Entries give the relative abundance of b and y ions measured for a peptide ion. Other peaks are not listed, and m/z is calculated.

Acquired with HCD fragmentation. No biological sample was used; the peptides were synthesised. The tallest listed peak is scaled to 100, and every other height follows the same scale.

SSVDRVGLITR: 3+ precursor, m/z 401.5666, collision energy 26
175.071 16 b(2)
175.119 4 y(1)
195.129 1 y(3)^2
276.167 5 y(2)
389.251 8 y(3)
407.767 11 y(7)^2
465.280 47 y(8)^2
502.335 2 y(4)
514.814 100 y(9)^2
545.268 1 b(5)
558.330 37 y(10)^2
559.356 6 y(5)
701.358 1 b(7)

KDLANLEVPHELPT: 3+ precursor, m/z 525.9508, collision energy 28
120.066 2 y(1)
217.118 66 y(2)
244.129 3 b(2)
271.650 2 b(5)^2
328.192 3 b(6)^2
357.213 4 b(3)
392.714 7 b(7)^2
428.250 7 b(4)
442.248 2 b(8)^2
459.245 2 y(4)
542.293 23 b(5)
559.304 20 b(10)^2
596.304 3 y(5)
610.320 7 y(11)^2
623.825 100 b(11)^2
655.377 26 b(6)
666.862 9 y(12)^2
680.367 76 b(12)^2
693.357 25 y(6)
784.420 33 b(7)
792.425 10 y(7)
883.488 13 b(8)
921.468 4 y(8)
980.541 1 b(9)

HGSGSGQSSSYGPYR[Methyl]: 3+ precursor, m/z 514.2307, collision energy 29
189.135 5 y(1)
195.088 4 b(2)
225.129 8 y(3)^2
242.101 2 b(6)^2
253.640 5 y(4)^2
306.130 12 b(7)^2
335.171 12 y(5)^2
339.141 3 b(4)
349.646 16 b(8)^2
352.198 2 y(2)
426.173 13 b(5)
449.251 29 y(3)
483.195 21 b(6)
506.272 100 y(4)
611.253 39 b(7)
669.336 55 y(5)
698.285 16 b(8)
756.367 52 y(6)
785.317 5 b(9)
843.400 24 y(7)
872.349 12 b(10)
930.432 23 y(8)

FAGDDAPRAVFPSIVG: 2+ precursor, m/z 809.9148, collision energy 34
175.108 35 y(2)
219.113 28 b(2)
391.161 14 b(4)
451.212 15 b(9)^2
472.277 13 y(5)
500.746 13 b(10)^2
506.188 12 b(5)
574.280 20 b(11)^2
622.807 12 b(12)^2
666.323 16 b(13)^2
722.865 8 b(14)^2
901.416 11 b(9)
1000.485 55 b(10)
1042.604 19 y(10)
1147.553 100 b(11)
1228.668 7 y(12)
1331.638 51 b(13)
1400.717 13 y(14)
1444.722 28 b(14)

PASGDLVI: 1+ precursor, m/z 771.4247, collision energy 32
132.102 3 y(1)
169.097 13 b(2)
256.129 47 b(3)
516.303 100 y(5)
603.335 20 y(6)
640.330 7 b(7)

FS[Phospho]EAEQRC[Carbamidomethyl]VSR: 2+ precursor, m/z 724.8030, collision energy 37
175.119 72 y(1)
262.151 23 y(2)
339.179 6 y(5)^2
361.219 14 y(3)
403.208 100 y(6)^2
467.730 7 y(7)^2
503.248 90 y(8)^2
521.250 40 y(4)
567.770 19 y(9)^2

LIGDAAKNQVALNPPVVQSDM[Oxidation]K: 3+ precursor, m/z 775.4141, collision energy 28
147.113 6 y(1)
227.175 19 b(2)
294.148 10 y(2)
456.251 10 b(9)^2
460.231 10 y(8)^2
470.261 3 b(5)
496.207 3 y(4)
505.785 10 b(10)^2
508.758 97 y(9)^2
541.298 29 b(6)
565.779 3 y(10)^2
597.846 6 b(12)^2
624.266 6 y(5)
654.867 3 b(13)^2
822.403 3 y(7)
911.495 13 b(9)
919.455 45 y(8)
1010.563 10 b(10)
1016.508 100 y(9)
1049.533 6 y(20)^2
1081.600 26 b(11)
1130.551 16 y(10)
1194.684 10 b(12)
1308.727 19 b(13)
1314.672 6 y(12)

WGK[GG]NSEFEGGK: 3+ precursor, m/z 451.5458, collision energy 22
147.113 4 y(1)
204.134 2 y(2)
243.627 1 b(3)^2
244.108 2 b(2)
261.156 23 y(3)
269.137 15 y(5)^2
300.648 2 b(4)^2
344.164 4 b(5)^2
377.174 10 y(7)^2
390.198 26 y(4)
408.685 11 b(6)^2
434.196 8 y(8)^2
482.220 2 b(7)^2
486.246 3 b(3)
537.267 100 y(5)
546.741 3 b(8)^2
555.265 9 y(9)^2
583.775 23 y(10)^2
600.289 6 b(4)
666.309 17 y(6)
687.321 4 b(5)
753.341 10 y(7)
816.363 8 b(6)
867.384 5 y(8)
963.432 2 b(7)

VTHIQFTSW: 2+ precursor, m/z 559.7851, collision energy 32
205.097 100 y(1)
292.129 73 y(2)
338.182 49 b(3)
451.266 36 b(4)
579.325 36 b(5)
726.393 32 b(6)
827.441 14 b(7)
914.473 11 b(8)

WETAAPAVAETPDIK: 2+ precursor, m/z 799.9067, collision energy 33
147.113 10 y(1)
260.197 27 y(2)
316.129 46 b(2)
375.224 4 y(3)
417.177 21 b(3)
472.277 72 y(4)
488.214 7 b(4)
520.785 13 y(10)^2
559.251 10 b(5)
573.324 32 y(5)
702.367 13 y(6)
773.404 26 y(7)
872.472 14 y(8)
943.509 9 y(9)
1040.562 100 y(10)
1111.599 19 y(11)
1182.636 9 y(12)
1283.684 20 y(13)
1412.727 3 y(14)